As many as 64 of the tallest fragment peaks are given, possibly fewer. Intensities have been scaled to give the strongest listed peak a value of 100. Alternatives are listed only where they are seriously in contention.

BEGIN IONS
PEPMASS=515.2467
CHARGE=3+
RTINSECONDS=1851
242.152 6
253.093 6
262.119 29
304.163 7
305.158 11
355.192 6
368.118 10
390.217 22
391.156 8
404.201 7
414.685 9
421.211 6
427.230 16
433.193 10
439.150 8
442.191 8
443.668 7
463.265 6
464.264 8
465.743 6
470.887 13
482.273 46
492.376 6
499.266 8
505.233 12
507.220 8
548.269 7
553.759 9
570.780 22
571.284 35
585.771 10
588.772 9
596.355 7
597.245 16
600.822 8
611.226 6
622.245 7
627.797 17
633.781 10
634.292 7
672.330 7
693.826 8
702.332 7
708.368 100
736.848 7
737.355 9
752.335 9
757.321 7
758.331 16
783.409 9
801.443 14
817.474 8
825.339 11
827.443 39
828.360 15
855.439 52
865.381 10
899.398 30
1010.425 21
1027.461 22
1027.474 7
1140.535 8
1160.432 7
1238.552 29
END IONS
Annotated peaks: internal HDD (368.118) | y3+ (390.217) | b4+ (404.201) | y7++ (414.685) | internal NLQA (427.230) | b5-H2O+ (499.266) | y4+ (505.233) | y10++ (570.780) | y11++ (627.797) | y13++ (736.848) | y13++ isotope (737.355) | y6+ (757.321) | y7+ (828.360) | y8+ (899.398) | y9-NH3+ (1010.425) | y9+ (1027.461) | y10+ (1140.535)
Match: AAFNLQAAHDDWGK (confidence 99%)
Mods: none; Elemental formula: C69H98N20O21; Calculated mass: 1542.7215 Da; Precursor mass error: -2.1 ppm; Matched intensity: 27%; Bonds covered: 9 of 13; Source protein: Porin Omp2b (omp2b, Q44619); Neutral mass: 1542.718 Da; Order not fixed by the main ion series: A2-F3, H9-D10, W12-K14

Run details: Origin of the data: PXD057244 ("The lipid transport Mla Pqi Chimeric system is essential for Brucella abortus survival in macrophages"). Sampled organism(s): Brucella abortus. Recorded for this sample: material: cell lysate; extract: Strep-tag affinity pull-down of MpcA (MagStrep XT beads). Proteolysis: trypsin. The spectra were recorded on timsTOF Pro.